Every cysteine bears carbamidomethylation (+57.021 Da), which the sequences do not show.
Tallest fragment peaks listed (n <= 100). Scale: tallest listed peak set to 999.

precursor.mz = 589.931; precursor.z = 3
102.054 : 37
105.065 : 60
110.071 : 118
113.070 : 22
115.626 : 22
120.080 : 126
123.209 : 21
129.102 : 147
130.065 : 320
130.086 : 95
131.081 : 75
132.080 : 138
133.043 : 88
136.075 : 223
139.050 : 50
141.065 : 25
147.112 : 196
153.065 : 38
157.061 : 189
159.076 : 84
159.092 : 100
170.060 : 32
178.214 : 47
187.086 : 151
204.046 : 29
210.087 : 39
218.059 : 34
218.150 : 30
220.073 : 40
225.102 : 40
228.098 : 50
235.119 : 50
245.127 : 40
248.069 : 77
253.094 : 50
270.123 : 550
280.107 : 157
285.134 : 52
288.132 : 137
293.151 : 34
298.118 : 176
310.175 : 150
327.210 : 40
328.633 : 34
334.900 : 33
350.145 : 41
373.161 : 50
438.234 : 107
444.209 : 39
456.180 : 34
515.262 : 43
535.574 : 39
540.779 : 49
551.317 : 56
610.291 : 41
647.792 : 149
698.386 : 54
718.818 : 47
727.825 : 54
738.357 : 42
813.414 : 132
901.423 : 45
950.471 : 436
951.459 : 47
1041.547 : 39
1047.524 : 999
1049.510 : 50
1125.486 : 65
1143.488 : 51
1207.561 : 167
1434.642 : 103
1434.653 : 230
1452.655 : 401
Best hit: EWGTSCPHDFLGAYK
P(correct): 0.99
Mods: only the fixed ones
Chemical formula: C80H110N20O24S
Matched intensity: 60%
Backbone bonds with an ion: 11 of 14
Observed mass: 1766.771 Da
Peaks accounted for: 147.112 = y1, 310.175 = y2, 438.234 = y4, 551.317 = y5, 698.386 = y6, 813.414 = y7, 950.471 = y8, 1047.524 = y9, 1207.561 = y10, 647.792 = y11(2+), 1452.655 = y13, 129.102 = y1-H2O, 130.086 = y1-NH3, 293.151 = y2-NH3, 515.262 = y9-H2O(2+), 1434.642 = y13-H2O, 298.118 = b2-H2O, 102.054 = a1, 288.132 = a2, 131.081 = internal-GT-CO, 141.065 = internal-GT-H2O, 159.076 = internal-GT, 220.073 = internal-SC-CO, 235.119 = internal-PH, 248.069 = internal-SC, 253.094 = internal-HD, 350.145 = internal-PHD, 110.071 = imm H, 120.080 = imm F, 133.043 = imm C(cam), 136.075 = imm Y, 159.092 = imm W

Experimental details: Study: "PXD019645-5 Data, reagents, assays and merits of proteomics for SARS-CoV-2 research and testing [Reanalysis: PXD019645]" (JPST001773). Proteolysis: trypsin. Instrument used: Orbitrap Fusion Lumos.